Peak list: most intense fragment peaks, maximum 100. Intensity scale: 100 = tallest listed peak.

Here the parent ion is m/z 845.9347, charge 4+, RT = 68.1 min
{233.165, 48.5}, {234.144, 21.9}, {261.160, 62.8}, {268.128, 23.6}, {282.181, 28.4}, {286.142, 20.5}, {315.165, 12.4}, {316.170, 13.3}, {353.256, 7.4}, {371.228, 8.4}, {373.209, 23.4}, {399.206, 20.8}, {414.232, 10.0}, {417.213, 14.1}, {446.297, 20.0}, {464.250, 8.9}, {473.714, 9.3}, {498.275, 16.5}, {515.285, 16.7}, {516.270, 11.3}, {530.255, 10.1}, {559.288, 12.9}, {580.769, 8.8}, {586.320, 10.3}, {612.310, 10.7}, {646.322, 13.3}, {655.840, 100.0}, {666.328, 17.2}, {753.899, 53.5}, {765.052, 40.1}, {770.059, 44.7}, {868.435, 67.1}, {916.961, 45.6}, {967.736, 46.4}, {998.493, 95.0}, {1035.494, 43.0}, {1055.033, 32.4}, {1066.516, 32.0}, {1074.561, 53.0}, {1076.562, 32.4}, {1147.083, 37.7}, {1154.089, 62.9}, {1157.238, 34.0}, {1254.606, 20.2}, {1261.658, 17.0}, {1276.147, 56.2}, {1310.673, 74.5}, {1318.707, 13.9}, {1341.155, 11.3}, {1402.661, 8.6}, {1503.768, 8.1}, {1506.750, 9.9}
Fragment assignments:
y16++: 998.493
y19++: 1154.089
y21++: 1276.147
b10: 1074.561
y15++: 916.961
y17++: 1055.033
y2: 234.144
b4-H2O: 399.206
y4: 446.297
b5-H2O: 498.275
b4: 417.213
b3: 316.170
internal GKE: 315.165
b11++: 586.320
internal VGKE: 414.232
b9++: 464.250
Best match: ALMTVGKEPFPTIYVDSQKENERWDVISK 90%
Formula: C152H238N38O47S; Precursor mass error: -0.7 ppm; Intensity explained: 32%; Backbone bonds with an ion: 11 of 28; Protein match: Asparagine--tRNA ligase, cytoplasmic (Nars1, Q8BP47); Location: 43-71; Order taken from the database: A1-M3, V5-E8, V15-D25, V26-I27, S28-K29
Probable co-eluting peptide: ALPVPHFDTINLPEK [z=2] - b3 282.181, y3 373.209, y9 1076.562, y11 1310.673

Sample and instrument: The specimen is from Mus musculus. The sample: material: nuclear extract; extract: GFP-trap immunoprecipitate. The proteins were cleaved with trypsin. Measured on Q Exactive HF-X (HCD).